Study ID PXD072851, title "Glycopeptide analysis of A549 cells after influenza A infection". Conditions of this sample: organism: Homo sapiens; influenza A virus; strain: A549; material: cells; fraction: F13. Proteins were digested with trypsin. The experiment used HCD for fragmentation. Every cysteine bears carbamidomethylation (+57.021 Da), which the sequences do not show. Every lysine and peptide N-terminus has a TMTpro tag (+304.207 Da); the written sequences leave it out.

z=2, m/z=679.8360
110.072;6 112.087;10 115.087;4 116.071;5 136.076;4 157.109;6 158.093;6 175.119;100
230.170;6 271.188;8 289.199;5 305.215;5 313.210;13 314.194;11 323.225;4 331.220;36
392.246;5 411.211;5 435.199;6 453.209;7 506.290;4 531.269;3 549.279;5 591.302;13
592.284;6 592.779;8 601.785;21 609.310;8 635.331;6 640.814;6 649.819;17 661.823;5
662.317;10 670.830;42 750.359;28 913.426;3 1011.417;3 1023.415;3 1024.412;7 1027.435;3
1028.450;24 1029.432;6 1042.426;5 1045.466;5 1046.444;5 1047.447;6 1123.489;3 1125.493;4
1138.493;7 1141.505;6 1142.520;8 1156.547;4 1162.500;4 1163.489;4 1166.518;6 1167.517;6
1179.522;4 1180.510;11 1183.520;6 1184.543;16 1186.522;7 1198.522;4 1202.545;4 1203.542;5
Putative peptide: SNEDYDRR, firm, 99%
Theoretical neutral mass: 1357.6547 Da
Precursor error: +2.0 ppm
Measured neutral mass: 1357.657 Da
Cleavage: one end was not made by the enzyme
Order not fixed by the main ion series: none
Labelled peaks:
110.072;6(unassigned) 112.087;10(immonium R-NH3) 115.087;4(unassigned) 116.071;5(unassigned) 136.076;4(immonium Y) 157.109;6(y1-H2O) 158.093;6(y1-NH3) 175.119;100(y1)
230.170;6(unassigned) 271.188;8(unassigned) 289.199;5(unassigned) 305.215;5(tag ion) 313.210;13(y2-H2O) 314.194;11(y2-NH3) 323.225;4(unassigned) 331.220;36(y2)
392.246;5(b1) 411.211;5(unassigned) 435.199;6(internal YDR) 453.209;7(unassigned) 506.290;4(b2) 531.269;3(unassigned) 549.279;5(unassigned) 591.302;13(y4-H2O)
592.284;6(y4-NH3) 592.779;8(b7++) 601.785;21(unassigned) 609.310;8(y4) 635.331;6(b3) 640.814;6(unassigned) 649.819;17(unassigned) 661.823;5(unassigned)
662.317;10(unassigned) 670.830;42(prec-H2O++) 750.359;28(b4) 913.426;3(b5) 1011.417;3(b6-NH3) 1023.415;3(unassigned) 1024.412;7(unassigned) 1027.435;3(unassigned)
1028.450;24(b6) 1029.432;6(unassigned) 1042.426;5(unassigned) 1045.466;5(unassigned) 1046.444;5(unassigned) 1047.447;6(unassigned) 1123.489;3(unassigned) 1125.493;4(unassigned)
1138.493;7(unassigned) 1141.505;6(unassigned) 1142.520;8(unassigned) 1156.547;4(unassigned) 1162.500;4(unassigned) 1163.489;4(unassigned) 1166.518;6(unassigned) 1167.517;6(b7-NH3)
1179.522;4(unassigned) 1180.510;11(unassigned) 1183.520;6(unassigned) 1184.543;16(b7) 1186.522;7(unassigned) 1198.522;4(unassigned) 1202.545;4(unassigned) 1203.542;5(unassigned)